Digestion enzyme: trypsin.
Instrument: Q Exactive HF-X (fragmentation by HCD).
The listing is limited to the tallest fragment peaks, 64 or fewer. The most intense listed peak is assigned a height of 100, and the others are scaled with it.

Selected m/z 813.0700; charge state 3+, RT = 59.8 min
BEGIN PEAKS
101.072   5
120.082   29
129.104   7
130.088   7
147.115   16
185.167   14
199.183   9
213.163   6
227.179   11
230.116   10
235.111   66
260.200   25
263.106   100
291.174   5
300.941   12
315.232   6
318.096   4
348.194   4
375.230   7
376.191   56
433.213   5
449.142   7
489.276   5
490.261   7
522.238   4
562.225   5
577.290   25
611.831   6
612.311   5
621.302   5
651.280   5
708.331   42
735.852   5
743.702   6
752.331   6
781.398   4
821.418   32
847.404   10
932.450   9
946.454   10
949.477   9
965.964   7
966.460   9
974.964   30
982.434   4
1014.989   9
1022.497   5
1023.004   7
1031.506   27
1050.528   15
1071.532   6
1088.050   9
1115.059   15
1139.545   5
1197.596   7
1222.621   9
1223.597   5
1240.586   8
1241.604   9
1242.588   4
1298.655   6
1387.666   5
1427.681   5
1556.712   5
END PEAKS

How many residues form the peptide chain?
Peptide length = 21 residues.

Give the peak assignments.
147.115 -> y1+; 260.200 -> y2+; 375.230 -> y3+; 490.261 -> y4+; 577.290 -> y5+; 708.331 -> y6+; 821.418 -> y7+; 949.477 -> y8+; 1050.528 -> y9+; 1197.596 -> y10+; 1298.655 -> y11+; 1427.681 -> y12+; 847.404 -> y14++; 946.454 -> y16++; 974.964 -> y17++; 1031.506 -> y18++; 1088.050 -> y19++; 263.106 -> b2+; 376.191 -> b3+; 489.276 -> b4+; 1139.545 -> b10+; 1240.586 -> b11+; 1387.666 -> b12+; 129.104 -> y1-H2O+; 130.088 -> y1-NH3+; 932.450 -> y8-NH3+; 966.460 -> y17-NH3++; 1022.497 -> y18-H2O++; 735.852 -> b13-H2O++; 965.964 -> b17-NH3++; 235.111 -> a2+; 348.194 -> a3+; 199.183 -> internal IL-CO; 227.179 -> internal IL; 230.116 -> internal TQ; 318.096 -> internal SDD; 449.142 -> internal MSDD; 101.072 -> imm(Q); 120.082 -> imm(F); 1023.004 -> y18-H2O++ 13C

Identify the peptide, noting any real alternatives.
DFILGPTHEETFTQLMSDDIK, probability 0.99

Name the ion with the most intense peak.
It is b2+ at m/z 263.106: the first 2 residues (DF), charge 1+.